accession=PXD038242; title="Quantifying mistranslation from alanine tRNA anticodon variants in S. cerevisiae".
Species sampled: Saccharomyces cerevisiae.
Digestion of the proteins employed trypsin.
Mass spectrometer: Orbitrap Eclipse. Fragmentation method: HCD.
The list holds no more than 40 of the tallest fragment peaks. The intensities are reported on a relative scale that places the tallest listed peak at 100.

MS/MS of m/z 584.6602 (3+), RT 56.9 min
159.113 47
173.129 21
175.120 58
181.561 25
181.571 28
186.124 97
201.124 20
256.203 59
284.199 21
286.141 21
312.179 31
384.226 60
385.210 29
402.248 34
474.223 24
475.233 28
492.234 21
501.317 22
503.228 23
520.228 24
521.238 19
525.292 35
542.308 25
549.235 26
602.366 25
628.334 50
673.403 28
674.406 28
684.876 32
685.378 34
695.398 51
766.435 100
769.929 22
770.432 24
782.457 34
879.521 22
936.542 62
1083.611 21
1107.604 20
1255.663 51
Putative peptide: NVK(ac)IGDFGLAK(ac)NVHR
Est. probability: 0.90
Monoisotopic mass: 1750.9479 Da | Mass error: +6.2 ppm | Intensity explained: 63% | Bonds covered: 11 of 14 | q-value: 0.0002 | Protein match: eIF-2-alpha kinase GCN2 (GCN2, P15442)
Annotated peaks: 175.120 y1; 312.179 y2; 525.292 y4; 695.398 y5; 766.435 y6; 879.521 y7; 936.542 y8; 1083.611 y9; 542.308 y9++; 1255.663 y11; 628.334 y11++; 684.876 y12++; 769.929 y13++; 384.226 b3; 186.124 a2; 256.203 internal K(ac)I-CO; 284.199 internal K(ac)I; 286.141 internal IGD; 685.378 y12++ M+1; 770.432 y13++ M+1